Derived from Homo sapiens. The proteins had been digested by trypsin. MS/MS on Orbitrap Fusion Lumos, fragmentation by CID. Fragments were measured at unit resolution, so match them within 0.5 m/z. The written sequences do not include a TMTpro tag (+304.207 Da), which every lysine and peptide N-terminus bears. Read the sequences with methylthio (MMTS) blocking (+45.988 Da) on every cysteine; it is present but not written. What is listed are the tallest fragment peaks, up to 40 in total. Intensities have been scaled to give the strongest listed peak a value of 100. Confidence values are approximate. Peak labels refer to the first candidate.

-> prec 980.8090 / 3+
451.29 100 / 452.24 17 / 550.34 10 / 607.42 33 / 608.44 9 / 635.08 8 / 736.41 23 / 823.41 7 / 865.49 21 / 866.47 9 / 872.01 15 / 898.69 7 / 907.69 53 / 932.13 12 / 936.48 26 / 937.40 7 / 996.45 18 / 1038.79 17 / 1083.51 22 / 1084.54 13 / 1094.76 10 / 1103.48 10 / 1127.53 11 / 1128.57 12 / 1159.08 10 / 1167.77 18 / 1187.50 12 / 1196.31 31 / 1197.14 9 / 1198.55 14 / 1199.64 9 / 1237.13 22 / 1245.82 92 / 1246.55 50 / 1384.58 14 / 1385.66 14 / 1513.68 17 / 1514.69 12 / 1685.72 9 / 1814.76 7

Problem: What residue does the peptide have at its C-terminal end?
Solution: Lysine, K.

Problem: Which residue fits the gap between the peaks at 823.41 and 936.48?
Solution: A difference of 113.07 is observed; it matches leucine or isoleucine (L/I), residue mass 113.08.

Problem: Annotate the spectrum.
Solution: 451.29 [y1], 550.34 [y2], 607.42 [y3], 736.41 [y4], 865.49 [y5], 996.45 [y6], 1127.53 [y7], 823.41 [b5], 936.48 [b6], 1083.51 [b7], 1384.58 [b10], 1513.68 [b11], 1685.72 [b13], 907.69 [b15^2], 1038.79 [b17^2], 1103.48 [b18^2], 1167.77 [b19^2], 1196.31 [b20^2], 1245.82 [b21^2], 872.01 [y14^2 or b14^2], 1187.50 [b20-H2O^2 or b20-NH3^2], 1198.55 [y8 or b8], 452.24 [y1 13C], 608.44 [y3 13C], 866.47 [y5 13C], 937.40 [b6 13C], 1084.54 [b7 13C], 1385.66 [b10 13C], 1514.69 [b11 13C]

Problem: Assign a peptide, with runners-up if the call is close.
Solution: NSESTLFDSVEGDGAMMEEGVK
Reliability: 99%

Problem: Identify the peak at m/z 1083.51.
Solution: mz=1083.51; ion=b7; description=the first 7 residues (NSESTLF), charge 1+

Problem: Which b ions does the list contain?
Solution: b5, b6, b7, b10, b11, b13, b15, b17, b18, b19, b20 and b21.

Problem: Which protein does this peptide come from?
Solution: Transcription termination factor 1 (TTF1, Q15361), residues 413 to 434.

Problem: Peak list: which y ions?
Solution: y1, y2, y3, y4, y5, y6 and y7.